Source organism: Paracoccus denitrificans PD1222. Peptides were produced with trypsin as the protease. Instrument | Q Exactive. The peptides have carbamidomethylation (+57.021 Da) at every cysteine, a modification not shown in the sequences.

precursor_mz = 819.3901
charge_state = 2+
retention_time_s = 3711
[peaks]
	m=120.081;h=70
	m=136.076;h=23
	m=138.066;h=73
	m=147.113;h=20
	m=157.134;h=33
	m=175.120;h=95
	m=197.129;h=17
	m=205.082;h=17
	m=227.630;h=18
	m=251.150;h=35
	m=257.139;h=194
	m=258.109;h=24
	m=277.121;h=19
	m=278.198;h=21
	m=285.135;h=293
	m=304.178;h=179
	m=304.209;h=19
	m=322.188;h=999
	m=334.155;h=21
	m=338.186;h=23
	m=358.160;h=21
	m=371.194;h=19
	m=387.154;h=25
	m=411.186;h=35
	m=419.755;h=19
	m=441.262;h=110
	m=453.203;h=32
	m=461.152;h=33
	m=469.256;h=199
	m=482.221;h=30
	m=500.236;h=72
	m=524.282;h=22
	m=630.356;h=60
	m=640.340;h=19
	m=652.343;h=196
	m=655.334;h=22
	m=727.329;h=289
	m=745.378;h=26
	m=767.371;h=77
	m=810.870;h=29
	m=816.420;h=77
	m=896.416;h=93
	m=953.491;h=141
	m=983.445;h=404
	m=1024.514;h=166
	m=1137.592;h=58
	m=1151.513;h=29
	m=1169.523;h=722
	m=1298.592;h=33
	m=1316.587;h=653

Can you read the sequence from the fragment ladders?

The precursor ion at m/z 819.3901 carries charge 2+, so its neutral mass is 1636.766 Da.

y ladder (C-terminus first), start = water + proton (19.018):
y1 175.120: +156.102 = R
y2 338.186: +163.066 = Y
y ion 524.282: +186.096 = possibly W, or S + V
y ion 652.343: +128.061 = Q
y ion 767.371: +115.028 = D
y ion 896.416: +129.045 = E
y ion 983.445: +87.029 = S
y ion 1169.523: +186.078 = W
y ion 1316.587: +147.064 = F
Beyond the last y ion, up to the whole peptide (MH+): 321.19 = residues not identified by this step

b series, reading in from the N-terminus, initial value a proton (1.007):
b ion 322.188: +321.181 = residues not identified by this step
b ion 469.256: +147.068 = F
b ion 655.334: +186.078 = W

So far the sequence reads {321.181}FWSEDQ{186.096}YR, with masses in place of the unread parts.

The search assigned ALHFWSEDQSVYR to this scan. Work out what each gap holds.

ALH accounts for the 321.181 gap (calc. 321.180).
SV accounts for the 186.096 gap (calc. 186.100).
Its calculated mass is 1636.763 Da, and the precursor gives 1636.766.

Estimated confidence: confident, 99%
Peak labels:
y1 +R	175.120
y2 +Y	338.186
y4 +SV	524.282
y5 +Q	652.343
y6 +D	767.371
y7 +E	896.416
y8 +S	983.445
y9 +W	1169.523
y10 +F	1316.587
y11^2+ +H	727.329
b3 +ALH	322.188
b4 +F	469.256
b5 +W	655.334
y9-H2O	1151.513
y10-H2O	1298.592
b3-H2O	304.178
a2	157.134
a4	441.262
precursor-NH3^2+	810.870
internal-LH	251.150
internal-HF-CO	257.139
internal-HF	285.135
internal-FW	334.155
immonium F	120.081
immonium Y	136.076
Further peaks fit a co-eluting peptide: ELDAAIAHADAEIAAR (2+), giving b3 358.160, b5 500.236, y6 630.356, y8 816.420, y10 1024.514